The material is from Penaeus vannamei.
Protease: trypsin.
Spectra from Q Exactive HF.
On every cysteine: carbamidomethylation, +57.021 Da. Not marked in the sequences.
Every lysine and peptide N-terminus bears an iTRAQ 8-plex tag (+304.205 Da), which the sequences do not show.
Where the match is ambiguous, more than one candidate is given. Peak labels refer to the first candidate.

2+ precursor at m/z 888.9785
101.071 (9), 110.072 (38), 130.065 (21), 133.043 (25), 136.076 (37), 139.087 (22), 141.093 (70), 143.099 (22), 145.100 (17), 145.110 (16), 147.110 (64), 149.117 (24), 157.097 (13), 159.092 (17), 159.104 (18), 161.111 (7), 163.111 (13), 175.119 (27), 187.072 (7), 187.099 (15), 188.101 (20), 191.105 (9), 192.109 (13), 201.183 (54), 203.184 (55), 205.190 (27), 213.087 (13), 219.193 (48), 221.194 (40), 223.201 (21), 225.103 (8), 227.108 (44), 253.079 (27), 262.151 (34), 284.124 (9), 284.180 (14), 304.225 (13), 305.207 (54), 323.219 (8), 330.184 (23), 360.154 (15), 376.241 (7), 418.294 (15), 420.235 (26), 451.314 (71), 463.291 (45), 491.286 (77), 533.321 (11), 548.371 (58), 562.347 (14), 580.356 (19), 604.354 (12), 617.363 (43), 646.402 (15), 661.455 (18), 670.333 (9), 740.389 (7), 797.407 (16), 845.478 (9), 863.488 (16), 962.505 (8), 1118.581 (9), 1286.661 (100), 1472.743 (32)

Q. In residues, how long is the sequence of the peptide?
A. Its length is 13 residues.

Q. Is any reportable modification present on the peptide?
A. No, none to report.

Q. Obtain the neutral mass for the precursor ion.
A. The expression (m/z − 1.00728) × 2 evaluates to 1775.942 Da.

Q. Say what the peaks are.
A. 1286.661 (y12), 491.286 (b1), 463.291 (a1), 617.363 (y5), 262.151 (y2), 175.119 (y1), 159.092 (immonium W), 845.478 (y7), 1118.581 (y10)

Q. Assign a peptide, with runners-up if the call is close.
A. WPASGEIDILESR
Match confidence: 99%